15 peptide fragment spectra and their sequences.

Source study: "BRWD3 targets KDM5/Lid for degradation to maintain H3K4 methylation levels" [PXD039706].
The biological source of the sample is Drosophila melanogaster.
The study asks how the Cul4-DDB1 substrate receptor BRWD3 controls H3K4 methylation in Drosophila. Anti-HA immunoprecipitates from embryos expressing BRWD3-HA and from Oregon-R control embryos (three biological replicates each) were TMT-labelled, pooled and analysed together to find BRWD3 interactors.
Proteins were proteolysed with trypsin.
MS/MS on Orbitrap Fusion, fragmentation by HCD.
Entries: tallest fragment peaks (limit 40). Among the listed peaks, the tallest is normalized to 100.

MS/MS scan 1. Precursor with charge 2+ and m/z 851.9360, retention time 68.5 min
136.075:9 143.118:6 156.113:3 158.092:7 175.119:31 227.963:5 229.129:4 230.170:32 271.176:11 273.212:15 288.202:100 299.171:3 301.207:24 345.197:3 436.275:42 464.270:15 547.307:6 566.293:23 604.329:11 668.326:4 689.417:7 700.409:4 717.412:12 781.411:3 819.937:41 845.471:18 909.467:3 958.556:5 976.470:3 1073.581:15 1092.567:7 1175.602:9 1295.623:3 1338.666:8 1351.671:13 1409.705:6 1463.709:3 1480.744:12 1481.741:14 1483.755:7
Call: [+229.1629]-AYM[+15.9949]GLQIDYDLR
Match probability: 99%
Fragment matches:
136.075 9 immonium Y
143.118 6 unassigned
156.113 3 unassigned
158.092 7 y1-NH3
175.119 31 y1
227.963 5 unassigned
229.129 4 unassigned
230.170 32 cleaved tag
271.176 11 y2-NH3
273.212 15 a1
288.202 100 y2
299.171 3 int GLQ
301.207 24 b1
345.197 3 unassigned
436.275 42 a2
464.270 15 b2
547.307 6 b3-CH4SO
566.293 23 y4
604.329 11 b4-CH4SO
668.326 4 b4
689.417 7 unassigned
700.409 4 unassigned
717.412 12 b5-CH4SO
781.411 3 b5
819.937 41 parent-CH4SO 2+
845.471 18 b6-CH4SO
909.467 3 b6
958.556 5 b7-CH4SO
976.470 3 unassigned
1073.581 15 b8-CH4SO
1092.567 7 y9
1175.602 9 y10-CH4SO
1295.623 3 unassigned
1338.666 8 y11-CH4SO
1351.671 13 b10-CH4SO
1409.705 6 unassigned
1463.709 3 unassigned
1480.744 12 unassigned
1481.741 14 unassigned
1483.755 7 unassigned

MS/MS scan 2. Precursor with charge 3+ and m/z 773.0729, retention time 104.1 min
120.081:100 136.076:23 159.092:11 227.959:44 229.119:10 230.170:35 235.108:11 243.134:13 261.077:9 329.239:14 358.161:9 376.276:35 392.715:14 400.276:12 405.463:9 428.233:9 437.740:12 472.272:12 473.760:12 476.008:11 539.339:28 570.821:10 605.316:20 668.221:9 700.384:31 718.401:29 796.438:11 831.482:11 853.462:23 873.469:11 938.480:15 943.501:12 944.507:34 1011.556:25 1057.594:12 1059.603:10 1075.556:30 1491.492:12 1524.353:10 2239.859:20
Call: [+229.1629]-M[+15.9949]LDILEDFLEGEQYK[+229.1629]
Match probability: 99%
Fragment matches:
120.081 100 immonium F
136.076 23 immonium Y
159.092 11 unassigned
227.959 44 unassigned
229.119 10 int LD
230.170 35 cleaved tag
235.108 11 unassigned
243.134 13 int LE
261.077 9 unassigned
329.239 14 unassigned
358.161 9 int LED
376.276 35 y1
392.715 14 unassigned
400.276 12 unassigned
405.463 9 unassigned
428.233 9 unassigned
437.740 12 unassigned
472.272 12 unassigned
473.760 12 unassigned
476.008 11 unassigned
539.339 28 y2
570.821 10 unassigned
605.316 20 b3
668.221 9 unassigned
700.384 31 b4-H2O
718.401 29 b4
796.438 11 y4
831.482 11 b5
853.462 23 y5
873.469 11 unassigned
938.480 15 unassigned
943.501 12 unassigned
944.507 34 unassigned
1011.556 25 b7-CH4SO
1057.594 12 unassigned
1059.603 10 unassigned
1075.556 30 b7
1491.492 12 unassigned
1524.353 10 unassigned
2239.859 20 unassigned

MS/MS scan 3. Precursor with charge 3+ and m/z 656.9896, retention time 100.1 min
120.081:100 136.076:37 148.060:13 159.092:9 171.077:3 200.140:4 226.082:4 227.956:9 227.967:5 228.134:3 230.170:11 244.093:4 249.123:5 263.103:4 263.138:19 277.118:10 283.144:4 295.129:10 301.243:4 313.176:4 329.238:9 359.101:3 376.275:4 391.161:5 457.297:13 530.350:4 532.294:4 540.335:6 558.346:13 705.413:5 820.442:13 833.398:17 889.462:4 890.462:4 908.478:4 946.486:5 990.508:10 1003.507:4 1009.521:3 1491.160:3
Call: [+229.1629]-VQTFDSTYFENIFE
Match probability: 90%
Fragment matches:
120.081 100 immonium F
136.076 37 immonium Y
148.060 13 y1
159.092 9 unassigned
171.077 3 unassigned
200.140 4 int NI-CO
226.082 4 int EN-H2O
227.956 9 unassigned
227.967 5 unassigned
228.134 3 int NI
230.170 11 cleaved tag
244.093 4 int EN
249.123 5 int TF
263.103 4 int FD
263.138 19 unassigned
277.118 10 y2-H2O
283.144 4 unassigned
295.129 10 y2
301.243 4 a1
313.176 4 unassigned
329.238 9 b1
359.101 3 unassigned
376.275 4 unassigned
391.161 5 int FEN
457.297 13 b2
530.350 4 a3
532.294 4 unassigned
540.335 6 b3-H2O
558.346 13 b3
705.413 5 b4
820.442 13 b5
833.398 17 unassigned
889.462 4 b6-H2O
890.462 4 b6-H2O M+1
908.478 4 unassigned
946.486 5 unassigned
990.508 10 b7-H2O
1003.507 4 unassigned
1009.521 3 unassigned
1491.160 3 unassigned

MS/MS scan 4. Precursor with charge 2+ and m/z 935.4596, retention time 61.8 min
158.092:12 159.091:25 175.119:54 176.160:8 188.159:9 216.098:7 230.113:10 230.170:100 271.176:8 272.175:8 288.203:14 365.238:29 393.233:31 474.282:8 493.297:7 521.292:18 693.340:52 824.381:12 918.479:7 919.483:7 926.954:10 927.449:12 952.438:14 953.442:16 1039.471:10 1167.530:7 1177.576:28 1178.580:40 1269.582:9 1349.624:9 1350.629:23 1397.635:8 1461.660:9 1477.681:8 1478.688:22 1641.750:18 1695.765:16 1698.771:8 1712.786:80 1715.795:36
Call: [+229.1629]-YQGDMQSQTQWLR
Match probability: 99%
Fragment matches:
158.092 12 y1-NH3
159.091 25 immonium W
175.119 54 y1
176.160 8 unassigned
188.159 9 unassigned
216.098 7 int QS
230.113 10 int QT
230.170 100 cleaved tag
271.176 8 y2-NH3
272.175 8 unassigned
288.203 14 y2
365.238 29 a1
393.233 31 b1
474.282 8 y3
493.297 7 a2
521.292 18 b2
693.340 52 b4
824.381 12 b5
918.479 7 y7
919.483 7 y7 M+1
926.954 10 unassigned
927.449 12 unassigned
952.438 14 b6
953.442 16 b6 M+1
1039.471 10 b7
1167.530 7 b8
1177.576 28 y9
1178.580 40 y9 M+1
1269.582 9 unassigned
1349.624 9 y11
1350.629 23 unassigned
1397.635 8 unassigned
1461.660 9 unassigned
1477.681 8 y12
1478.688 22 unassigned
1641.750 18 unassigned
1695.765 16 unassigned
1698.771 8 unassigned
1712.786 80 unassigned
1715.795 36 unassigned

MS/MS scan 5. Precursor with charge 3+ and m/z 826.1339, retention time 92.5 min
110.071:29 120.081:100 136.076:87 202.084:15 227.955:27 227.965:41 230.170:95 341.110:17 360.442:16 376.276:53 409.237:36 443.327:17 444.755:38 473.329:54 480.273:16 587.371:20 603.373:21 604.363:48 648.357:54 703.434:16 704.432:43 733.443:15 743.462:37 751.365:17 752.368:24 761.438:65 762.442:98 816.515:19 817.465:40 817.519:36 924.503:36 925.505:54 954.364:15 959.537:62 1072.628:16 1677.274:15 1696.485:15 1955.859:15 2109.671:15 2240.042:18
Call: [+229.1629]-YPLVDAALFVGGSDVGVNPK[+229.1629]
Match probability: 90%
Fragment matches:
110.071 29 unassigned
120.081 100 immonium F
136.076 87 immonium Y
202.084 15 int GGS
227.955 27 unassigned
227.965 41 unassigned
230.170 95 cleaved tag
341.110 17 unassigned
360.442 16 unassigned
376.276 53 y1
409.237 36 unassigned
443.327 17 unassigned
444.755 38 unassigned
473.329 54 y2
480.273 16 unassigned
587.371 20 y3
603.373 21 b3
604.363 48 unassigned
648.357 54 unassigned
703.434 16 unassigned
704.432 43 unassigned
733.443 15 unassigned
743.462 37 y5
751.365 17 unassigned
752.368 24 unassigned
761.438 65 unassigned
762.442 98 unassigned
816.515 19 unassigned
817.465 40 b5
817.519 36 unassigned
924.503 36 unassigned
925.505 54 unassigned
954.364 15 unassigned
959.537 62 b7
1072.628 16 b8
1677.274 15 unassigned
1696.485 15 unassigned
1955.859 15 unassigned
2109.671 15 unassigned
2240.042 18 unassigned

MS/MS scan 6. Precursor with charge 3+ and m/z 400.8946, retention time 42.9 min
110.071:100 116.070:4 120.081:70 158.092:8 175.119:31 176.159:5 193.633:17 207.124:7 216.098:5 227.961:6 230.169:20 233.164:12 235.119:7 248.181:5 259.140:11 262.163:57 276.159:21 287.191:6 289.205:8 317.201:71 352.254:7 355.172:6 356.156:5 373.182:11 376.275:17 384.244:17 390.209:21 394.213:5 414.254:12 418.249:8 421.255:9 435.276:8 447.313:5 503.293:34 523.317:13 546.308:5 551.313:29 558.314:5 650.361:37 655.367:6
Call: [+229.1629]-SPHFINTR
Match probability: 99%
Fragment matches:
110.071 100 immonium H
116.070 4 unassigned
120.081 70 immonium F
158.092 8 y1-NH3
175.119 31 y1
176.159 5 unassigned
193.633 17 unassigned
207.124 7 int PH-CO
216.098 5 int NT
227.961 6 unassigned
230.169 20 cleaved tag
233.164 12 unassigned
235.119 7 int PH
248.181 5 unassigned
259.140 11 y2-NH3
262.163 57 unassigned
276.159 21 b3 2+
287.191 6 unassigned
289.205 8 a1
317.201 71 b1
352.254 7 unassigned
355.172 6 unassigned
356.156 5 unassigned
373.182 11 y3-NH3
376.275 17 unassigned
384.244 17 unassigned
390.209 21 y3
394.213 5 y6 2+
414.254 12 b2
418.249 8 unassigned
421.255 9 unassigned
435.276 8 unassigned
447.313 5 unassigned
503.293 34 y4
523.317 13 a3
546.308 5 unassigned
551.313 29 b3
558.314 5 unassigned
650.361 37 y5
655.367 6 unassigned

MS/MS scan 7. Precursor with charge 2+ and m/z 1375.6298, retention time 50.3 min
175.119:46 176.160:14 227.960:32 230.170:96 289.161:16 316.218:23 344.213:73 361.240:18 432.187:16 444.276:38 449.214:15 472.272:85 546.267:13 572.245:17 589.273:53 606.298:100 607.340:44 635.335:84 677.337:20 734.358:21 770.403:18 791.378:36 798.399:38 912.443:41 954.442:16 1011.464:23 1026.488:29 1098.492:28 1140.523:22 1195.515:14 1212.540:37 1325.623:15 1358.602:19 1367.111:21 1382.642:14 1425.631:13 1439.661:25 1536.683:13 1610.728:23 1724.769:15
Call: [+229.1629]-NQYYNNNGNGGINSGYGGAPGYNR
Match probability: 99%
Fragment matches:
175.119 46 y1
176.160 14 unassigned
227.960 32 unassigned
230.170 96 cleaved tag
289.161 16 y2
316.218 23 a1
344.213 73 b1
361.240 18 unassigned
432.187 16 int PGYN
444.276 38 a2
449.214 15 unassigned
472.272 85 b2
546.267 13 unassigned
572.245 17 unassigned
589.273 53 y5-NH3
606.298 100 y5
607.340 44 a3
635.335 84 b3
677.337 20 y6
734.358 21 y7
770.403 18 a4
791.378 36 y8
798.399 38 b4
912.443 41 b5
954.442 16 y9
1011.464 23 y10
1026.488 29 b6
1098.492 28 y11
1140.523 22 b7
1195.515 14 y12-NH3
1212.540 37 y12
1325.623 15 y13
1358.602 19 unassigned
1367.111 21 parent-NH3 2+
1382.642 14 y14
1425.631 13 b11
1439.661 25 y15
1536.683 13 y16-NH3
1610.728 23 y17
1724.769 15 y18

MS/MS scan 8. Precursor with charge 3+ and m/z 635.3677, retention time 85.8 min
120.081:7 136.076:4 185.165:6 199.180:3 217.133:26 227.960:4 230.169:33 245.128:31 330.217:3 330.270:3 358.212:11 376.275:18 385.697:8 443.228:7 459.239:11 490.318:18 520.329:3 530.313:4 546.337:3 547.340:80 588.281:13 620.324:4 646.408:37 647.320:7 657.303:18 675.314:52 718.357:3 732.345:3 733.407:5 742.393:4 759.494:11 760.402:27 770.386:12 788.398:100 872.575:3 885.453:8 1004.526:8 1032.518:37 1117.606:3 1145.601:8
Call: [+229.1629]-NDESIPFLLVGNK[+229.1629]
Match probability: 99%
Fragment matches:
120.081 7 immonium F
136.076 4 unassigned
185.165 6 unassigned
199.180 3 unassigned
217.133 26 int PF-CO
227.960 4 unassigned
230.169 33 cleaved tag
245.128 31 int PF
330.217 3 unassigned
330.270 3 unassigned
358.212 11 int IPF
376.275 18 y1
385.697 8 unassigned
443.228 7 unassigned
459.239 11 b2
490.318 18 y2
520.329 3 unassigned
530.313 4 y3-NH3
546.337 3 unassigned
547.340 80 y3
588.281 13 b3
620.324 4 unassigned
646.408 37 y4
647.320 7 a4
657.303 18 b4-H2O
675.314 52 b4
718.357 3 unassigned
732.345 3 unassigned
733.407 5 unassigned
742.393 4 unassigned
759.494 11 y5
760.402 27 a5
770.386 12 b5-H2O
788.398 100 b5
872.575 3 y6
885.453 8 b6
1004.526 8 a7
1032.518 37 b7
1117.606 3 a8
1145.601 8 b8

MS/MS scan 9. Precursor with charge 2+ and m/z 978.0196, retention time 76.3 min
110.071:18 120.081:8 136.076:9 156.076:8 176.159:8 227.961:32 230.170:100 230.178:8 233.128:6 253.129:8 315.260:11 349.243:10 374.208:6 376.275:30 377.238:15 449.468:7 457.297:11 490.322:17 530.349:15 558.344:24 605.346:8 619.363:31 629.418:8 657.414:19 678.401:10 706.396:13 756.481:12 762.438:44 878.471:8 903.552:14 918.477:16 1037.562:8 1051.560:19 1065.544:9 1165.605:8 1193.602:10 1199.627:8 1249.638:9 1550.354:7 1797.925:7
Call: [+229.1629]-FLESPDFQPSMAK[+229.1629]
Match probability: 99%
Fragment matches:
110.071 18 unassigned
120.081 8 immonium F
136.076 9 unassigned
156.076 8 unassigned
176.159 8 unassigned
227.961 32 unassigned
230.170 100 cleaved tag
230.178 8 unassigned
233.128 6 unassigned
253.129 8 unassigned
315.260 11 unassigned
349.243 10 a1
374.208 6 unassigned
376.275 30 y1
377.238 15 b1
449.468 7 unassigned
457.297 11 unassigned
490.322 17 b2
530.349 15 unassigned
558.344 24 unassigned
605.346 8 unassigned
619.363 31 b3
629.418 8 unassigned
657.414 19 unassigned
678.401 10 a4
706.396 13 b4
756.481 12 unassigned
762.438 44 y5
878.471 8 unassigned
903.552 14 unassigned
918.477 16 b6
1037.562 8 y7
1051.560 19 unassigned
1065.544 9 b7
1165.605 8 a8
1193.602 10 b8
1199.627 8 unassigned
1249.638 9 y9
1550.354 7 unassigned
1797.925 7 unassigned

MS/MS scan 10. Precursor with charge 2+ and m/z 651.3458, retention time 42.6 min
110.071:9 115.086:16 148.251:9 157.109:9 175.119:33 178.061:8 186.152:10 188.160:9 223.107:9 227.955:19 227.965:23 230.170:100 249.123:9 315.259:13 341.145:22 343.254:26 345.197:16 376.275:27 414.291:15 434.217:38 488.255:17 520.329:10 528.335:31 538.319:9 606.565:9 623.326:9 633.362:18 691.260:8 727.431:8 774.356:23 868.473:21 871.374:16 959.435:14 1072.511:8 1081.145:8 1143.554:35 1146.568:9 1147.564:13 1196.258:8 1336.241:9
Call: [+229.1629]-LANPQDMQR
Match probability: 98%
Fragment matches:
110.071 9 unassigned
115.086 16 unassigned
148.251 9 unassigned
157.109 9 y1-H2O
175.119 33 y1
178.061 8 unassigned
186.152 10 unassigned
188.160 9 unassigned
223.107 9 unassigned
227.955 19 unassigned
227.965 23 unassigned
230.170 100 cleaved tag
249.123 9 unassigned
315.259 13 a1
341.145 22 int PQD
343.254 26 b1
345.197 16 unassigned
376.275 27 unassigned
414.291 15 b2
434.217 38 y3
488.255 17 unassigned
520.329 10 unassigned
528.335 31 b3
538.319 9 unassigned
606.565 9 unassigned
623.326 9 unassigned
633.362 18 unassigned
691.260 8 unassigned
727.431 8 unassigned
774.356 23 y6
868.473 21 b6
871.374 16 y7-NH3
959.435 14 y8
1072.511 8 unassigned
1081.145 8 unassigned
1143.554 35 unassigned
1146.568 9 unassigned
1147.564 13 unassigned
1196.258 8 unassigned
1336.241 9 unassigned

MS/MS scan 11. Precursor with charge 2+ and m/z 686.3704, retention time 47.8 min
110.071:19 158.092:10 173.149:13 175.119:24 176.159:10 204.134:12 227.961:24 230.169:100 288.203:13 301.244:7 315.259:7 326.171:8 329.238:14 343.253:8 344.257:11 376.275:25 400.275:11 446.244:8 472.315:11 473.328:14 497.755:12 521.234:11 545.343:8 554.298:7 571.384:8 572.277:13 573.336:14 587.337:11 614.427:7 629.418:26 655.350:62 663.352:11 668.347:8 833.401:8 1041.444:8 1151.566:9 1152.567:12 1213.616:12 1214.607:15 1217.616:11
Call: [+229.1629]-SEC[+57.0215]LNYK[+229.1629]
Match probability: 90%
Fragment matches:
110.071 19 unassigned
158.092 10 unassigned
173.149 13 unassigned
175.119 24 unassigned
176.159 10 unassigned
204.134 12 unassigned
227.961 24 unassigned
230.169 100 cleaved tag
288.203 13 unassigned
301.244 7 unassigned
315.259 7 unassigned
326.171 8 unassigned
329.238 14 unassigned
343.253 8 unassigned
344.257 11 unassigned
376.275 25 y1
400.275 11 unassigned
446.244 8 b2
472.315 11 unassigned
473.328 14 unassigned
497.755 12 unassigned
521.234 11 unassigned
545.343 8 unassigned
554.298 7 unassigned
571.384 8 unassigned
572.277 13 unassigned
573.336 14 unassigned
587.337 11 unassigned
614.427 7 unassigned
629.418 26 unassigned
655.350 62 unassigned
663.352 11 unassigned
668.347 8 unassigned
833.401 8 b5
1041.444 8 unassigned
1151.566 9 unassigned
1152.567 12 unassigned
1213.616 12 unassigned
1214.607 15 unassigned
1217.616 11 unassigned

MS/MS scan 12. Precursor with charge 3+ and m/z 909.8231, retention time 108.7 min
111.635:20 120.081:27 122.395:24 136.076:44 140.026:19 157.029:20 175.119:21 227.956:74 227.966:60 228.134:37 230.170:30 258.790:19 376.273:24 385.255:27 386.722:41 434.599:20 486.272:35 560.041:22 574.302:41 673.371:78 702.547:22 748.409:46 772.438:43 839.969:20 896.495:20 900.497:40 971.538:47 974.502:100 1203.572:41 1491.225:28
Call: [+229.1629]-TDQVVQALVDLINDPEPEHPLR
Match probability: 90%
Fragment matches:
111.635 20 unassigned
120.081 27 unassigned
122.395 24 unassigned
136.076 44 unassigned
140.026 19 unassigned
157.029 20 unassigned
175.119 21 y1
227.956 74 unassigned
227.966 60 unassigned
228.134 37 int QV
230.170 30 cleaved tag
258.790 19 unassigned
376.273 24 unassigned
385.255 27 y3
386.722 41 unassigned
434.599 20 unassigned
486.272 35 unassigned
560.041 22 unassigned
574.302 41 b3
673.371 78 b4
702.547 22 unassigned
748.409 46 y6
772.438 43 b5
839.969 20 unassigned
896.495 20 unassigned
900.497 40 b6
971.538 47 b7
974.502 100 y8
1203.572 41 y10
1491.225 28 unassigned

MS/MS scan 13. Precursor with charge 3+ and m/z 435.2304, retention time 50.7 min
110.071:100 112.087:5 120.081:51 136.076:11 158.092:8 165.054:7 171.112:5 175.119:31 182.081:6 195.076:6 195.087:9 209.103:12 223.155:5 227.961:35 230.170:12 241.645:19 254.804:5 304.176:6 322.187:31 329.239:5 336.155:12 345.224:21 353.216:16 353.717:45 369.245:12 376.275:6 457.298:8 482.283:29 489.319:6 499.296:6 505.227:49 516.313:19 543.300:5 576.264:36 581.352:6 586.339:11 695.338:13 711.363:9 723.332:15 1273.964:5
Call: [+229.1629]-C[+57.0215]DAFVHGLR
Match probability: 99%
Fragment matches:
110.071 100 immonium H
112.087 5 immonium R-NH3
120.081 51 immonium F
136.076 11 unassigned
158.092 8 y1-NH3
165.054 7 unassigned
171.112 5 int GL
175.119 31 y1
182.081 6 unassigned
195.076 6 unassigned
195.087 9 int HG
209.103 12 unassigned
223.155 5 unassigned
227.961 35 unassigned
230.170 12 cleaved tag
241.645 19 y4 2+
254.804 5 unassigned
304.176 6 unassigned
322.187 31 unassigned
329.239 5 unassigned
336.155 12 unassigned
345.224 21 y3
353.216 16 unassigned
353.717 45 unassigned
369.245 12 unassigned
376.275 6 unassigned
457.298 8 unassigned
482.283 29 y4
489.319 6 unassigned
499.296 6 unassigned
505.227 49 b2
516.313 19 unassigned
543.300 5 unassigned
576.264 36 b3
581.352 6 y5
586.339 11 unassigned
695.338 13 a4
711.363 9 unassigned
723.332 15 b4
1273.964 5 unassigned

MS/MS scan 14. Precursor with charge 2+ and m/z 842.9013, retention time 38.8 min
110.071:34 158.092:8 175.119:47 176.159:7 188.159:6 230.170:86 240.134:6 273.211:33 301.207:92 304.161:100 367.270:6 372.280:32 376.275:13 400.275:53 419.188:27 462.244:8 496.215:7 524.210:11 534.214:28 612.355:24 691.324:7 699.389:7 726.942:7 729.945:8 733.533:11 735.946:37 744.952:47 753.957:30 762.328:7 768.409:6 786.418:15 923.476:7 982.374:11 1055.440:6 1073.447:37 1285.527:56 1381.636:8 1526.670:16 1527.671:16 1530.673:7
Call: [+229.1629]-AVPDSSHLDDDER
Match probability: 99%
Fragment matches:
110.071 34 immonium H
158.092 8 y1-NH3
175.119 47 y1
176.159 7 unassigned
188.159 6 unassigned
230.170 86 cleaved tag
240.134 6 unassigned
273.211 33 a1
301.207 92 b1
304.161 100 y2
367.270 6 unassigned
372.280 32 a2
376.275 13 unassigned
400.275 53 b2
419.188 27 y3
462.244 8 b7 2+
496.215 7 unassigned
524.210 11 int PDSSH
534.214 28 y4
612.355 24 b4
691.324 7 b11 2+
699.389 7 b5
726.942 7 unassigned
729.945 8 unassigned
733.533 11 unassigned
735.946 37 unassigned
744.952 47 unassigned
753.957 30 unassigned
762.328 7 y6
768.409 6 b6-H2O
786.418 15 b6
923.476 7 b7
982.374 11 unassigned
1055.440 6 y9-H2O
1073.447 37 y9
1285.527 56 y11
1381.636 8 b11
1526.670 16 unassigned
1527.671 16 unassigned
1530.673 7 unassigned

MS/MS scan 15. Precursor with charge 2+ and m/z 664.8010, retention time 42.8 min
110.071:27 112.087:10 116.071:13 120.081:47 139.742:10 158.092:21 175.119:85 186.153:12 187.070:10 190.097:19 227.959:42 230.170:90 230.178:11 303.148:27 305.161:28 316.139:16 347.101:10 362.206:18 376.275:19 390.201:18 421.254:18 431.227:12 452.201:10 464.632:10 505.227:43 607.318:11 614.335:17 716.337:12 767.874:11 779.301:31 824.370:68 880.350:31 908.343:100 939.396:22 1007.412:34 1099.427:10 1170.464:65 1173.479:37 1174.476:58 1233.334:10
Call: [+229.1629]-C[+57.0215]DGC[+57.0215]GEVFR
Match probability: 99%
Fragment matches:
110.071 27 unassigned
112.087 10 immonium R-NH3
116.071 13 unassigned
120.081 47 immonium F
139.742 10 unassigned
158.092 21 y1-NH3
175.119 85 y1
186.153 12 unassigned
187.070 10 int GE
190.097 19 unassigned
227.959 42 unassigned
230.170 90 cleaved tag
230.178 11 unassigned
303.148 27 unassigned
305.161 28 y2-NH3
316.139 16 unassigned
347.101 10 int C[+57.0215]GE
362.206 18 a1
376.275 19 unassigned
390.201 18 b1
421.254 18 y3
431.227 12 unassigned
452.201 10 unassigned
464.632 10 unassigned
505.227 43 b2
607.318 11 y5
614.335 17 unassigned
716.337 12 unassigned
767.874 11 unassigned
779.301 31 b5
824.370 68 y7
880.350 31 a6
908.343 100 b6
939.396 22 y8
1007.412 34 b7
1099.427 10 unassigned
1170.464 65 unassigned
1173.479 37 unassigned
1174.476 58 unassigned
1233.334 10 unassigned